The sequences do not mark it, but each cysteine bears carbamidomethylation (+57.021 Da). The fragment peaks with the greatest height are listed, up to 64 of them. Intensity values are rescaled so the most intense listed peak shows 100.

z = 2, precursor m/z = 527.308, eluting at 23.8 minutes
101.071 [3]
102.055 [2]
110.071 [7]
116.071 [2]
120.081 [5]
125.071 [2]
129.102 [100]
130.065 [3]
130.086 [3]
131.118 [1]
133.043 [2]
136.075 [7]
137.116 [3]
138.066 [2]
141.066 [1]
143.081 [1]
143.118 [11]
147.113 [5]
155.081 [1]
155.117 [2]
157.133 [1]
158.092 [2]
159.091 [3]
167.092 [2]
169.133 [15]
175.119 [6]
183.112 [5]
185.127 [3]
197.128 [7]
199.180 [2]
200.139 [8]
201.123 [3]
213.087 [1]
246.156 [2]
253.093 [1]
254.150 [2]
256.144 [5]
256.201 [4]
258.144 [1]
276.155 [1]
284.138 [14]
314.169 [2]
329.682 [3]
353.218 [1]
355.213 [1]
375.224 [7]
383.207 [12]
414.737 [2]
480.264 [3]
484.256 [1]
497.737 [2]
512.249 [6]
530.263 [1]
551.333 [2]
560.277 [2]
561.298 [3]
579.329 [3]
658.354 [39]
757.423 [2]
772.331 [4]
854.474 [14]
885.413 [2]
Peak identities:
102.055: Imm-E
129.102: y(1)-H2O
130.086: y(1)-NH3
147.113: y(1)
159.091: Imm-W
183.112: b(2)-NH3
200.139: b(2)
258.144: y(2)-H2O
276.155: y(2)
329.682: y(5)++
375.224: y(3)
383.207: internal VPW
512.249: internal PWVE
561.298: y(4)
579.329: internal PVPWV
658.354: y(5)
757.423: y(6)
854.474: y(7)
Assignment: AKPVPWVEK (0.99)
Mods: none | Molecular formula: C51H80N12O12 | Explained intensity: 60% | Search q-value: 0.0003 | From protein: Replication factor C subunit 4 (RFC4, P35249) | Protein positions: 35-43

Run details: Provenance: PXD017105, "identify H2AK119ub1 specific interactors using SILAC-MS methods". The biological source of the sample is Homo sapiens. The sample: strain: HEK293T; material: nuclear extract pull-down; extract: mononucleosome pull-down, in-gel digest; bait: H2AK119ub1 mononucleosome and unmodified H2A mononucleosome mixed. The digest was prepared with trypsin. Acquired on Q Exactive with HCD.